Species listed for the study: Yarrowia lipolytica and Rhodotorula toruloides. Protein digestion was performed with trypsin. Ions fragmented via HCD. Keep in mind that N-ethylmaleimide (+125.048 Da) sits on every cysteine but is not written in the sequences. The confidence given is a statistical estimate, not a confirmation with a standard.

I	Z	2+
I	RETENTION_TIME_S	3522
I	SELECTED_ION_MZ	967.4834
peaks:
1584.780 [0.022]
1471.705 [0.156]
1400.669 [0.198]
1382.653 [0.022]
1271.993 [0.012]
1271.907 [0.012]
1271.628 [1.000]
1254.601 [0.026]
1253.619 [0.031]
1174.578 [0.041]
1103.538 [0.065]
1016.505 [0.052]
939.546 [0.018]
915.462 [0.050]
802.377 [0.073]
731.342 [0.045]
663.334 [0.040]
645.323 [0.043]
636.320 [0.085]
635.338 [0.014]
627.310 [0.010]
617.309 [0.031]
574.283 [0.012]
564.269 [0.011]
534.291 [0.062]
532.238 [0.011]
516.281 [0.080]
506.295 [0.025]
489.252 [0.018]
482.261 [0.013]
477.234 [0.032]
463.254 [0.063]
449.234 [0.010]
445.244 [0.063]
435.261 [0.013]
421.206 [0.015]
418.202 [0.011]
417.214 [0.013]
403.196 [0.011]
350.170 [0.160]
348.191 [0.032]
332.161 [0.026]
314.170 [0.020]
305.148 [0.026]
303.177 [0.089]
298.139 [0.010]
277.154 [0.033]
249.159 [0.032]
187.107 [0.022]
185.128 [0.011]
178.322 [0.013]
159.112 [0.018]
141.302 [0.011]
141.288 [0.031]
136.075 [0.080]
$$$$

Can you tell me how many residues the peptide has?
Residue count: 20.

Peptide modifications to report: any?
No modification to report.

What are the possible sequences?
SVYLAEPASTLANGAADGAR
Estimated confidence: almost certain

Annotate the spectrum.
y3+ = 303.177, y4+ = 418.202, y8+ = 731.342, y9+ = 802.377, y10+ = 915.462, y11+ = 1016.505, y12+ = 1103.538, y13+ = 1174.578, y14+ = 1271.628, y14++ = 636.320, y15+ = 1400.669, y16+ = 1471.705, y17+ = 1584.780, b2+ = 187.107, b3+ = 350.170, b4+ = 463.254, b5+ = 534.291, b6+ = 663.334, y10-H2O++ = 449.234, y14-H2O+ = 1253.619, y14-NH3+ = 1254.601, y14-H2O++ = 627.310, y15-H2O+ = 1382.653, b3-H2O+ = 332.161, b4-H2O+ = 445.244, b5-H2O+ = 516.281, b6-H2O+ = 645.323, a2+ = 159.112, a4+ = 435.261, a5+ = 506.295, a6+ = 635.338, int(LA) = 185.128, int(YL-CO) = 249.159, int(YL) = 277.154, int(AEP) = 298.139, int(LAE) = 314.170, int(YLA) = 348.191, int(YLAE) = 477.234, Imm-Y = 136.075

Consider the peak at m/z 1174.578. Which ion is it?
Ion: y13+. m/z: 1174.578. Corresponds to the last 13 residues (ASTLANGAADGAR), charge 1+.